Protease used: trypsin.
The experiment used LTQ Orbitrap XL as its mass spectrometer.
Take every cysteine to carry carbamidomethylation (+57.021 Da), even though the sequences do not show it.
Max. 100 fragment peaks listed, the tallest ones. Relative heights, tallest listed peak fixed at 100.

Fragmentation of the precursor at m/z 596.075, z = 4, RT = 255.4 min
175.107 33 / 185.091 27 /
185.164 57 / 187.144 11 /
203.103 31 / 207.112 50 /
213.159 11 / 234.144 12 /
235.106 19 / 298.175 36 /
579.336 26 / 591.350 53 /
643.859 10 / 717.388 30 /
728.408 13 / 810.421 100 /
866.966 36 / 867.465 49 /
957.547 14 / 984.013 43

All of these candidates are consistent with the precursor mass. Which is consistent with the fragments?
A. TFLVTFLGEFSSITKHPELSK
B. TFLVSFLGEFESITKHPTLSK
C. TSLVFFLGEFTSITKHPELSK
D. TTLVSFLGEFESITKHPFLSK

D - TTLVSFLGEFESITKHPFLSK. The b and y ion matches total 1 for A, 1 for B, 1 for C and 11 for D.

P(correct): 0.99
Labelled peaks: 234.14 y2 | 591.35 y5 | 728.41 y6 | 957.55 y8 | 579.34 y10^2 | 643.86 y11^2 | 717.39 y12^2 | 810.42 y14^2 | 866.97 y15^2 | 984.01 y17^2 | 203.10 b2 | 185.09 b2-H2O | 298.18 b3-H2O | 175.11 a2 | 185.16 internal LV-CO | 207.11 internal SF-CO | 213.16 internal LV | 235.11 internal SF | 867.47 y15^2 iso1